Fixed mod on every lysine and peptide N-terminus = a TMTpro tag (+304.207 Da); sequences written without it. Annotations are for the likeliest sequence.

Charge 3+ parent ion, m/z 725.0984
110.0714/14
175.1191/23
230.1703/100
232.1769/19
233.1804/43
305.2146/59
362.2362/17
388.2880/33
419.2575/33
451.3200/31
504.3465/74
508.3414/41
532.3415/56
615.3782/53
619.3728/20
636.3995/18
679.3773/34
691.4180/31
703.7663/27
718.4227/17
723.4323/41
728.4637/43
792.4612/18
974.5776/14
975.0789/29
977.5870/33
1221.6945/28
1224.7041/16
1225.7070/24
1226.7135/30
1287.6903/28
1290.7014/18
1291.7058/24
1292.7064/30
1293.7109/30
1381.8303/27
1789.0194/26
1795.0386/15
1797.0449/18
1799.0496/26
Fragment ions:
451.3200,y1+ +K
508.3414,y2+ +G
636.3995,y3+ +Q
723.4323,y4+ +S
1381.8303,y7+ +PEK
691.4180,y7++
362.2362,b1+ +G
419.2575,b2+ +G
532.3415,b3+ +I
679.3773,b4+ +M[Oxidation]
792.4612,b5+ +L
619.3728,y3-NH3+
1795.0386,y11-NH3+
615.3782,b4-CH4SO+
728.4637,b5-CH4SO+
504.3465,a3+
703.7663,prec-CH4SO+++
305.2146,intact tag
Best candidate: GGIM[Oxidation]LPEKSQGK
Estimated confidence: secure
Mods: oxidation on M4
Elemental formula: C77[13C]21H168N18[15N]6O27S
Mass error: -1.1 ppm
Explained intensity: 51%
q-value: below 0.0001
Protein: 10 kDa heat shock protein, mitochondrial (HSPE1, P61604)
Position in protein: 29-40
Taxon: Homo sapiens
Observed mass: 2172.273 Da
Order not fixed by the main ion series: P6-K8

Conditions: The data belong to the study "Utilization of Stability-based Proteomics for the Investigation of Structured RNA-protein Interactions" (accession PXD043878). The biological material was derived from Homo sapiens. Experimental condition: strain: LNCaP; material: nuclear lysate. Cleaved with trypsin. MS instrument: Orbitrap Exploris 480 | fragmentation: HCD.